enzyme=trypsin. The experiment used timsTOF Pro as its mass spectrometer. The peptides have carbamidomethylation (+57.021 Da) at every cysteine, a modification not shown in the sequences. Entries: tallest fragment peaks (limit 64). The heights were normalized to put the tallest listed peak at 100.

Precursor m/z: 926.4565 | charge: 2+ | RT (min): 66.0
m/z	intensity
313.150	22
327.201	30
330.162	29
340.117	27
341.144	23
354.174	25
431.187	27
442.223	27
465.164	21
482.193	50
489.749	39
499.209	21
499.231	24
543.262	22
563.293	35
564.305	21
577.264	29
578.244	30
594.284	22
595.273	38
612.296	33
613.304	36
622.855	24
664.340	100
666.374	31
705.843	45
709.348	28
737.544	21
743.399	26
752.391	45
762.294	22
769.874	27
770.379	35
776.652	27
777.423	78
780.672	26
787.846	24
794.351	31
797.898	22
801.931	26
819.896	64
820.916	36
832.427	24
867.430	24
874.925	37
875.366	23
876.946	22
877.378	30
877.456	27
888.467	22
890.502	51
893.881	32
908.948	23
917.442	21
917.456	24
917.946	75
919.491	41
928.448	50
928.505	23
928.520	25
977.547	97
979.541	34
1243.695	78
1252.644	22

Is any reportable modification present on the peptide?
No, none to report.

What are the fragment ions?
y5 563.293 | y6 +T 664.340 | y7 +L 777.423 | y8 +L 890.502 | y9 +S 977.547 | y12++ +CCI 705.843 | y14++ +LD 819.896 | b3 +NVL 327.201 | b4 +D 442.223 | b6 +CC 762.294 | b7 +I 875.366 | p-H2O++ 917.456 | p-NH3++ 917.946

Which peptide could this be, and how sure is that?
NVLDCCISLLTESSLK (secure)

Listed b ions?
b3, b4, b6 and b7.

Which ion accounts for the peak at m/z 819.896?
Peak m/z 819.896 -> y14++: the last 14 residues (LDCCISLLTESSLK), charge 2+.

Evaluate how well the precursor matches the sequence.
Compared with the calculated m/z (926.4632), the error amounts to -7.2 ppm.